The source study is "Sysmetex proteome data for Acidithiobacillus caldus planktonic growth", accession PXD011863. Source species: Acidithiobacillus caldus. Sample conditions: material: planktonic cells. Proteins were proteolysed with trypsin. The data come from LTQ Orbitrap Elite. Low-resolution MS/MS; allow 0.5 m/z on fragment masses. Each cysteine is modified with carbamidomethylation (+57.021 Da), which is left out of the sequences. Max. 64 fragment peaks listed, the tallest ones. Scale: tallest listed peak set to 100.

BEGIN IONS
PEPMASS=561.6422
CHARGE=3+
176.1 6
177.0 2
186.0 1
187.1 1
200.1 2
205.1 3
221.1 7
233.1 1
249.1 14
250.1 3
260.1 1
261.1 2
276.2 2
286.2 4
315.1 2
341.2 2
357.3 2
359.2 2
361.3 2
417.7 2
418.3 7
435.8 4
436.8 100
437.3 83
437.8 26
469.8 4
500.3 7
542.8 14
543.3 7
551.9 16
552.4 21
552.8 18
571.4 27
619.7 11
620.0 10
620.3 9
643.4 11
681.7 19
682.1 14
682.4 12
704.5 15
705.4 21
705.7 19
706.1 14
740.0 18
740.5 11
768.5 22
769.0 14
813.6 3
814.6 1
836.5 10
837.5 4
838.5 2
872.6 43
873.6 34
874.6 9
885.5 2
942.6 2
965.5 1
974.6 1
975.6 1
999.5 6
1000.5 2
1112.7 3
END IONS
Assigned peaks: 205.1 [b2]; 276.2 [b3]; 435.8 [b9(2+)]; 500.3 [b10(2+)]; 543.3 [a6]; 571.4 [y5]; 704.5 [y13(2+)]; 740.0 [y14(2+)]; 768.5 [y15(2+)]; 813.6 [y7]; 814.6 [y7 13C]; 942.6 [y8]; 999.5 [b10]; 1000.5 [b10 13C]; 1112.7 [y10]
Putative peptide: FGASAHGLEEIPTLLK [99%]
Mods: none | Monoisotopic mass: 1681.9039 Da | Intensity explained: 16% | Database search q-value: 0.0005 | Protein match: Glutamyl-tRNA reductase (hemA, A0A1E7YXI5) | Organism: Acidithiobacillus caldus | Stretches of unproven order: S4-H6, G7-L8, P12-K16